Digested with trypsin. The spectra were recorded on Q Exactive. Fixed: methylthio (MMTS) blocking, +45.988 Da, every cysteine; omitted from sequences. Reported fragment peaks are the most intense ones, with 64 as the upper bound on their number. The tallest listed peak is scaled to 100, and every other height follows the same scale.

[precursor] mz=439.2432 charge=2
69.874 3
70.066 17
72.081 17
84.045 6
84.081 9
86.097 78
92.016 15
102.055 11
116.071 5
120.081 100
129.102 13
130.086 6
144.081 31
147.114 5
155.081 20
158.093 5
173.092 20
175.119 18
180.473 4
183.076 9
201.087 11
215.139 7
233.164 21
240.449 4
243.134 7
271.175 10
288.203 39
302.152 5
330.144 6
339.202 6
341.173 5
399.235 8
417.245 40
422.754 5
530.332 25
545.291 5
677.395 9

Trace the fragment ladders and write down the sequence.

The precursor ion at m/z 439.2432 carries charge 2+, so its neutral mass is 876.472 Da.

y ions in order from the C-terminus, measured from water plus a proton (19.018):
y1 175.119: +156.101 = R
y2 288.203: +113.084 = L/I
y3 417.245: +129.042 = E
y4 530.332: +113.087 = L/I
y5 677.395: +147.063 = F
How far from the last y ion to MH+? 200.08 = a gap that may be A + E (this step gives no order)

Together the steps give <gap 200.08>FLELR, with each open stretch written as its mass. Each L may be isoleucine.

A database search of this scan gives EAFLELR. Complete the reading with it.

200.08 Da is EA, whose residues add up to 200.080.
The peptide's calculated mass is 876.471 Da.

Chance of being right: 99%
Matched peaks:
84.045 imm. E-H2O
86.097 imm. L/I
102.055 a1
120.081 imm. F
158.093 y1-NH3
173.092 a2
175.119 y1
183.076 b2-H2O
201.087 b2
215.139 internal LE-CO
243.134 internal LE
271.175 y2-NH3
288.203 y2
330.144 b3-H2O
339.202 y5^2
399.235 y3-H2O
417.245 y3
530.332 y4
677.395 y5